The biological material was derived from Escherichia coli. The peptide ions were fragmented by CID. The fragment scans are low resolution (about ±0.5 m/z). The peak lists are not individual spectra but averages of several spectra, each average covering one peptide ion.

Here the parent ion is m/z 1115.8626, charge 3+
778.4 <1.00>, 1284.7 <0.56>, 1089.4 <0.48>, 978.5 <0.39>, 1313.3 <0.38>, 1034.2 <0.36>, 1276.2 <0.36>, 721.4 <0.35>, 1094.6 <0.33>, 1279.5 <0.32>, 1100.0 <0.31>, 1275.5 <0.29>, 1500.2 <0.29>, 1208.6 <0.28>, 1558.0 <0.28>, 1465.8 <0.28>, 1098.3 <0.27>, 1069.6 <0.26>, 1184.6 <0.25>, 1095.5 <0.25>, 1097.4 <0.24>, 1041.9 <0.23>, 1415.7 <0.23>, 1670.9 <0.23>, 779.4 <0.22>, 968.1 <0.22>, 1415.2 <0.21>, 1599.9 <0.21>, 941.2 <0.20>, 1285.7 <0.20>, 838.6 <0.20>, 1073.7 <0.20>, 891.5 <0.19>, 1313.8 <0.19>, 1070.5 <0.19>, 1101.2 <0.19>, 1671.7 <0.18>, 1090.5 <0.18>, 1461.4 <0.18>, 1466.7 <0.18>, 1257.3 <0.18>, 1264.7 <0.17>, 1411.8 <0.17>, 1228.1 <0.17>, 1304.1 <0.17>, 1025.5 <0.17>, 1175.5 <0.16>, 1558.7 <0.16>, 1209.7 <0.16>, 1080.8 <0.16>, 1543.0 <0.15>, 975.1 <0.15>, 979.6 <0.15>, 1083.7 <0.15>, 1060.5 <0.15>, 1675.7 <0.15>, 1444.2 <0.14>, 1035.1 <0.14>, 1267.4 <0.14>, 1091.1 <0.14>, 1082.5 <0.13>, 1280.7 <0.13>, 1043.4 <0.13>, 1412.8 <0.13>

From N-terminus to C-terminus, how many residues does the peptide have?
The peptide has 30 residues.

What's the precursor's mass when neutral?
The expression (m/z − 1.00728) × 3 evaluates to 3344.566 Da.

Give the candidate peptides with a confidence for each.
FLRTPEYDELFSGDPIWATESIGGM(+15.99)GLDGR
Posterior probability: 0.99

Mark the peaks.
y7	721.4
y8	778.4
y9	891.5
y10	978.5
y12	1208.6
y13	1279.5
y14	1465.8
y16^2	838.6
y19^2	968.1
y21^2	1098.3
y29^2	1599.9
b10	1264.7
b11	1411.8
b14	1670.9
b16^2	941.2
b17^2	1034.2
b18^2	1069.6
b20^2	1184.6
b21^2	1228.1
b22^2	1284.7
b23^2	1313.3
b27^2	1500.2
b28^2	1558.0
y8+i	779.4
y10+i	979.6
y12+i	1209.7
y13+i	1280.7
b11+i	1412.8
y14+i	1466.7

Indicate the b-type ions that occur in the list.
b10, b11, b14, b16, b17, b18, b20, b21, b22, b23, b27 and b28.